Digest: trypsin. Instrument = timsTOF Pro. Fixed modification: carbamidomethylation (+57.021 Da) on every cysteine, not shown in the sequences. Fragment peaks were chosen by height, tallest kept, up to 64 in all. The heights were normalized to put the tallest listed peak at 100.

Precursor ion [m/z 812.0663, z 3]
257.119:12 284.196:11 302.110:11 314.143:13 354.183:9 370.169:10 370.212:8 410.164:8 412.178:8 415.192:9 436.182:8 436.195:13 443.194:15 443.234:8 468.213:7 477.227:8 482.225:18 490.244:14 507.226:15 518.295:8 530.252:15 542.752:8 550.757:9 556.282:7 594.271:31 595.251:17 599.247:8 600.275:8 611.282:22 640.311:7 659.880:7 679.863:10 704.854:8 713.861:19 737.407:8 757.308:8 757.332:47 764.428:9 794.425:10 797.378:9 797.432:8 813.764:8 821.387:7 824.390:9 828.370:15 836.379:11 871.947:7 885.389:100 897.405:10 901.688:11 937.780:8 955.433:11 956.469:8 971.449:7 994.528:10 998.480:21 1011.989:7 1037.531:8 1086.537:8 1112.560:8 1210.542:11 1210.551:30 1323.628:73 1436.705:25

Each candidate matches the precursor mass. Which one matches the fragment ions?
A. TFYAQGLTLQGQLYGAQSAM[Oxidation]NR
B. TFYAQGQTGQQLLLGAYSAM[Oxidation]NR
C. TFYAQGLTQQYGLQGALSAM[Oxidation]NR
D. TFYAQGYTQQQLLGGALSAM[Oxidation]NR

B = TFYAQGQTGQQLLLGAYSAM[Oxidation]NR. For the b and y ions, the match counts are 5 for A, 15 for B, 6 for C and 6 for D.

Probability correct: 99%
Peak annotations:
- y8, 885.39
- b12, 1323.63
- y6, 757.33
- y5, 594.27
- b11, 1210.55
- b13, 1436.71
- b5, 611.28
- y9, 998.48
- y8^2, 443.19
- y4, 507.23
- y7, 828.37
- y3, 436.20
- internal LLG, 284.20
- y6-18^2, 370.17
- b8, 897.41
- internal QGQT, 415.19
- y4-64, 443.23
- y8-64, 821.39
- y10^2, 556.28
- y19^2, 1011.99